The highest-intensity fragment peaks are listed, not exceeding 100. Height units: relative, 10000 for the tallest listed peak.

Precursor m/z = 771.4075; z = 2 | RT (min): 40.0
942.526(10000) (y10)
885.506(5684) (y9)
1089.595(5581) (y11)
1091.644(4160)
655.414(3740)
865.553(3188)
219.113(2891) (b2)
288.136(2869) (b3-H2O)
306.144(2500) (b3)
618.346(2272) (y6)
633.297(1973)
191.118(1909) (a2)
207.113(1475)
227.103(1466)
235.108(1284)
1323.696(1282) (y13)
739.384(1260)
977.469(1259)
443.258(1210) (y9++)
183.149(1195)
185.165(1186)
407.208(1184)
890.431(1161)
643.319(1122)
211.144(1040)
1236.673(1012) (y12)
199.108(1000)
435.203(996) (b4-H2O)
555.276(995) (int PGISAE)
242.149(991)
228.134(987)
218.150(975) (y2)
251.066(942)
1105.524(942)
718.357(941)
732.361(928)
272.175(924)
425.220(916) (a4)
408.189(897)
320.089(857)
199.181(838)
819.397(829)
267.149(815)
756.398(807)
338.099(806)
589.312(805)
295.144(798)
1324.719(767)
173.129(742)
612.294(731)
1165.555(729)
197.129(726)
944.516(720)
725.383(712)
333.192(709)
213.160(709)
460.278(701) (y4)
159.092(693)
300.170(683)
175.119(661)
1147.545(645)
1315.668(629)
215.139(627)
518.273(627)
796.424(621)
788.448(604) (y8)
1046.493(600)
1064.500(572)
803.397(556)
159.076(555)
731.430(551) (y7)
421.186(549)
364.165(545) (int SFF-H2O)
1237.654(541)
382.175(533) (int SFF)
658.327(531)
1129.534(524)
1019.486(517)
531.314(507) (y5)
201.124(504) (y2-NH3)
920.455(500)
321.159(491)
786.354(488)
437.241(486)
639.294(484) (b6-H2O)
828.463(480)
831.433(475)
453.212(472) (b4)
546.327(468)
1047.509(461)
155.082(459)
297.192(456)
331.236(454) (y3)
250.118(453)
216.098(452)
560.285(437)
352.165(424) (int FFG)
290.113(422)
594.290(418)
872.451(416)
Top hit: FASFFGPGISAEIAK
Probability correct: 0.99
Calculated monoisotopic mass: 1540.7926 Da | Matched intensity: 42% | Bond coverage: 12 of 14 | Order not fixed by the main ion series: F1-A2, A14-K15

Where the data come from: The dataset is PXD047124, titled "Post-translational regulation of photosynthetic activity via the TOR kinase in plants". The origin of the sample is Nicotiana benthamiana. Recorded for this sample: material: leaf; treatment: biotin labelling; extract: streptavidin enrichment of biotinylated proteins. Enzyme used for proteolysis: trypsin. These are HCD spectra acquired on Q Exactive.